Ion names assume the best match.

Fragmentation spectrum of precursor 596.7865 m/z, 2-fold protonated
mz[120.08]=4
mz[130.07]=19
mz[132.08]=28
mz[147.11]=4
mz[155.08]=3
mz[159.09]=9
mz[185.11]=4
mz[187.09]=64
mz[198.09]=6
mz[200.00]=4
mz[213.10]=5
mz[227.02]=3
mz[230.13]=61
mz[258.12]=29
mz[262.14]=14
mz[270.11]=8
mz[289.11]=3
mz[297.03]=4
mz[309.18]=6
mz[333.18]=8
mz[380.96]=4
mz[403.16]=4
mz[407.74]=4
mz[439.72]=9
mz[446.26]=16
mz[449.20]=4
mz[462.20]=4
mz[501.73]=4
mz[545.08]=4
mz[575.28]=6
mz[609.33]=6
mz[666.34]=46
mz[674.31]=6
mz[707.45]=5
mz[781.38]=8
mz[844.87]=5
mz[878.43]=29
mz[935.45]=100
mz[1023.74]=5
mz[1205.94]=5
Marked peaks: y9+ 935.45 | a2+ 230.13 | y6+ 666.34 | b2+ 258.12 | y8+ 878.43 | y4+ 446.26 | y2+ 262.14 | imm W 159.09 | y8++ 439.72 | y7+ 781.38 | internal GPD 270.11 | y3+ 333.18 | y5+ 609.33 | internal DGYL 449.20 | y1+ 147.11 | internal GP 155.08
Interpretation: AWGPDGYLADK
Conf.: 99%
Matched intensity: 63%
Bonds covered: 9 of 10
Observed mass: 1191.558 Da
Residues the ladder does not order: A1-W2

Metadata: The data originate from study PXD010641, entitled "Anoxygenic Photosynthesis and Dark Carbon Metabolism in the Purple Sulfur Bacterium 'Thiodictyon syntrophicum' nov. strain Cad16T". The analysed material came from Candidatus Thiodictyon syntrophicum str. Cad16. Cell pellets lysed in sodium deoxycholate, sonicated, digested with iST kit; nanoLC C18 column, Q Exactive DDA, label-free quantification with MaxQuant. Conditions of this sample: strain: Cad16T; genome: GCA_002813775.1; material: cells from in situ dialysis bag culture; medium: autotrophic Pfennig's medium II; setting: Lake Cadagno chemocline, in situ. The protease here was trypsin. Fragmentation by HCD; spectra measured on Q Exactive.